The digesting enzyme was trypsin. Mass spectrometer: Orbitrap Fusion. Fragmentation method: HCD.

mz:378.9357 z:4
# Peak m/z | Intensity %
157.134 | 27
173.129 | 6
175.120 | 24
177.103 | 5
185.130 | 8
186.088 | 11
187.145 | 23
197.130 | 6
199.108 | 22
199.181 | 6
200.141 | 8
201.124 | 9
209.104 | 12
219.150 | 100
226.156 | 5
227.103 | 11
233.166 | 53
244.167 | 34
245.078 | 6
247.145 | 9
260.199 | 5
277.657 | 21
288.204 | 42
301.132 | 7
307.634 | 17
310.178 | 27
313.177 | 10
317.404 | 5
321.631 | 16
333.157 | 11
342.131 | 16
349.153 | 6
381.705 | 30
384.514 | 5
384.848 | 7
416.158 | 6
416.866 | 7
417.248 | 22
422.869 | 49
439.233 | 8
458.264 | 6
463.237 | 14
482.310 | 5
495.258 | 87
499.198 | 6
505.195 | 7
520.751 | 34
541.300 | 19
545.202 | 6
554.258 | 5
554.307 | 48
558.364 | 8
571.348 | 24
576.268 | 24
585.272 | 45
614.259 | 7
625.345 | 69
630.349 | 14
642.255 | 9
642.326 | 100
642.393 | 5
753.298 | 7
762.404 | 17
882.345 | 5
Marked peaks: 175.12 is y1, 197.13 is int. VP, 199.11 is int. PE-CO, 209.10 is int. HA, 219.15 is a2, 227.10 is int. PE, 245.08 is int. ED, 247.15 is b2, 277.66 is y4^2+, 288.20 is y2, 301.13 is int. YH, 313.18 is y5^2+, 317.40 is y10^4+, 342.13 is int. PED, 381.71 is y6^2+, 416.16 is int. DYH, 417.25 is y3, 422.87 is y10^3+, 463.24 is y7^2+, 505.20 is int. PEDY, 520.75 is y8^2+, 545.20 is int. EDYH, 554.31 is y4, 576.27 is y9-H2O^2+, 585.27 is y9^2+, 625.35 is y5, 642.26 is int. PEDYH, 762.40 is y6
Rank 1: FVPEDYHAHEIR
Estimated confidence: 99%
Mods: none; Error: -1.3 ppm; Share of listed intensity explained: 53%; Cleavages seen: 10 of 11; Neutral mass: 1511.714 Da; Order not fixed by the main ion series: F1-V2